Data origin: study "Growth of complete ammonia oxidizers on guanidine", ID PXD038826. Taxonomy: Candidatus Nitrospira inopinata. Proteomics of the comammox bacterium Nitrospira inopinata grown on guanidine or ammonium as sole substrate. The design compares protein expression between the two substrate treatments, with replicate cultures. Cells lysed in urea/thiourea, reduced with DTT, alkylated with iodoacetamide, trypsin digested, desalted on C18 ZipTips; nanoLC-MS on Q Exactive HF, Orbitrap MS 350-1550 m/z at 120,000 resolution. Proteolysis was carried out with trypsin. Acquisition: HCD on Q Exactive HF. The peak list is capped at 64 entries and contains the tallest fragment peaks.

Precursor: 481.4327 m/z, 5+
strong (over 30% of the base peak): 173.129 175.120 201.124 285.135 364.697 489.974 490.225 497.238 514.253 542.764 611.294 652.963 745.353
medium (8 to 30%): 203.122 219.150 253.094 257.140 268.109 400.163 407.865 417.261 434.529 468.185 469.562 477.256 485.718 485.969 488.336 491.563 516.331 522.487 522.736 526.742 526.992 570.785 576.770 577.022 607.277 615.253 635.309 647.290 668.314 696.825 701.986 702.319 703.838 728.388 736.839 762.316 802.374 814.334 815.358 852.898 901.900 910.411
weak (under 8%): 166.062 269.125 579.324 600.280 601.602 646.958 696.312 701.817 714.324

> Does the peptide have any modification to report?
No, there is none to report.

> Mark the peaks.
{"175.120": "y1", "728.388": "y5", "364.697": "y5^2", "514.253": "y8^2", "542.764": "y9^2", "611.294": "y10^2", "407.865": "y10^3", "668.314": "y11^2", "696.825": "y12^2", "745.353": "y13^2", "497.238": "y13^3", "802.374": "y14^2", "852.898": "y15^2", "910.411": "y16^2", "607.277": "y16^3", "652.963": "y17^3", "701.986": "y18^3", "201.124": "b2", "477.256": "y3-17", "736.839": "y13-17^2", "901.900": "y16-17^2", "173.129": "a2", "253.094": "int(HD)", "257.140": "int(FH-28)", "269.125": "int(NPG)", "285.135": "int(FH)", "400.163": "int(FHD)", "468.185": "int(HDTN)", "702.319": "y18^3 M+1"}

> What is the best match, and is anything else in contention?
1. VTVFHDTNPGNHGPSDSFYRR, probability 0.99